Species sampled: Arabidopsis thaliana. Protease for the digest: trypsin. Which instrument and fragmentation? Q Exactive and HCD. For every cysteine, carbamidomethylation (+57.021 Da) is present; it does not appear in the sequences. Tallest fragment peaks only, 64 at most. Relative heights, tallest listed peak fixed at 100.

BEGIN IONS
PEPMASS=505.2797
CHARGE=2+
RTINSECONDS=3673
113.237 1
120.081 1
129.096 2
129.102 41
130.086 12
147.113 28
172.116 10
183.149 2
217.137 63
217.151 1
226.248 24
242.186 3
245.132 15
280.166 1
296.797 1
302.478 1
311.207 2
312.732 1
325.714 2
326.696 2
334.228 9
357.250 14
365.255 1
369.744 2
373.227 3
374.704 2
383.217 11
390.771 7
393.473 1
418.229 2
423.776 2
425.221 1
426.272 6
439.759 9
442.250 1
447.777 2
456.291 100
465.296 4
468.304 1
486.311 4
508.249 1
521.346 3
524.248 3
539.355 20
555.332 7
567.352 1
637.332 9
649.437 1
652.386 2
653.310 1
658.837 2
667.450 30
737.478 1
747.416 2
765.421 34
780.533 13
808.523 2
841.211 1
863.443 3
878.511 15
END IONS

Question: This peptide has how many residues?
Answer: 8 residues long.

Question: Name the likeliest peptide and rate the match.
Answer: MLKLS[Phospho]PIK
Conf.: confident, 99%

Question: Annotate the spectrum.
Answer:
ion	m/z
y1-18	129.102
y1-17	130.086
y1	147.113
a2	217.137
y2-18	242.186
b2	245.132
b6-98(2+)	326.696
y6-98(2+)	334.228
y3	357.250
b3	373.227
y6-17(2+)	374.704
y6(2+)	383.217
y7-98(2+)	390.771
y4-98	426.272
y7(2+)	439.759
p-98(2+)	456.291
b4-18	468.304
b4	486.311
y4	524.248
y5-98	539.355
b5-98	555.332
y5	637.332
b6-98	652.386
b5	653.310
y6-98	667.450
y6-18	747.416
y6	765.421
y7-98	780.533
b7	863.443
y7	878.511

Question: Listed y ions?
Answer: y1, y3, y4, y5, y6 and y7.

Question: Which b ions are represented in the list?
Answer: b2, b3, b4, b5 and b7.

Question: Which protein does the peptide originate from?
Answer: Protein CROWDED NUCLEI 1 (CRWN1, F4HRT5), residues 799 to 806 (other genes whose proteins hold it: 2).

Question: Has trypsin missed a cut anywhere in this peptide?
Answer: 1 missed: after K3.